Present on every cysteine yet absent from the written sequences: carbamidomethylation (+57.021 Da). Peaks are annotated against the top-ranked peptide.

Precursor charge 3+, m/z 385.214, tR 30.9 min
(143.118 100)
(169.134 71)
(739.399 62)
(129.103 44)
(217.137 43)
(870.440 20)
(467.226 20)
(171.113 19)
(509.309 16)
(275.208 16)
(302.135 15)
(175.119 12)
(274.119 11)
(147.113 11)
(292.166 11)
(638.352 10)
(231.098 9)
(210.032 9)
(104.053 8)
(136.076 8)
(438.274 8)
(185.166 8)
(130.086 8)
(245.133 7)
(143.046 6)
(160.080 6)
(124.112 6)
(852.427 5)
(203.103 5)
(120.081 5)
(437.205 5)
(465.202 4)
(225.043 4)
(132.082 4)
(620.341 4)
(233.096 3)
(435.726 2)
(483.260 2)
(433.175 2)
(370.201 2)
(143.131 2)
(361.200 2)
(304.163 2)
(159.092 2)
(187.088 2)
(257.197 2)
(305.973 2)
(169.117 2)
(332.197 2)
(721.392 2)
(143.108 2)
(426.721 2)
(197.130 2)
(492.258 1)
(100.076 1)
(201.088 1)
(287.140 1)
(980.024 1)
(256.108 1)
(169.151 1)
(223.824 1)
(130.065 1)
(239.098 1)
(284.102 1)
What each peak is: 143.118 -> a2 | 739.399 -> y6 | 129.103 -> y1-H2O | 217.137 -> internal LM-CO | 870.440 -> y7 | 171.113 -> b2 | 509.309 -> y4 | 275.208 -> y2 | 302.135 -> internal TEA | 147.113 -> y1 | 292.166 -> internal YK | 638.352 -> y5 | 231.098 -> internal TE | 104.053 -> imm M | 136.076 -> imm Y | 438.274 -> y3 | 130.086 -> y1-NH3 | 245.133 -> internal LM | 852.427 -> y7-H2O | 203.103 -> internal TE-CO | 465.202 -> internal TEAY | 620.341 -> y5-H2O | 233.096 -> internal MT | 435.726 -> y7++ | 483.260 -> y8-H2O++ | 433.175 -> internal MTEA | 370.201 -> y6++ | 361.200 -> y6-H2O++ | 257.197 -> y2-H2O | 721.392 -> y6-H2O | 426.721 -> y7-H2O++ | 201.088 -> internal EA
Possible peptides:
1. AVLMTEAYKK - 0.99
Chemical formula: C52H88N12O15S; Intensity explained: 70%; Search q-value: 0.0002; Precursor neutral mass: 1152.620 Da

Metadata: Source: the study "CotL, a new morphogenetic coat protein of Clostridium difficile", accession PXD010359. The sample comes from Clostridioides difficile 630. The sample: strain: 630; material: spores; extract: total spore proteins, urea 8 M. The sample was digested using trypsin. Fragmentation by HCD; spectra measured on Q Exactive HF.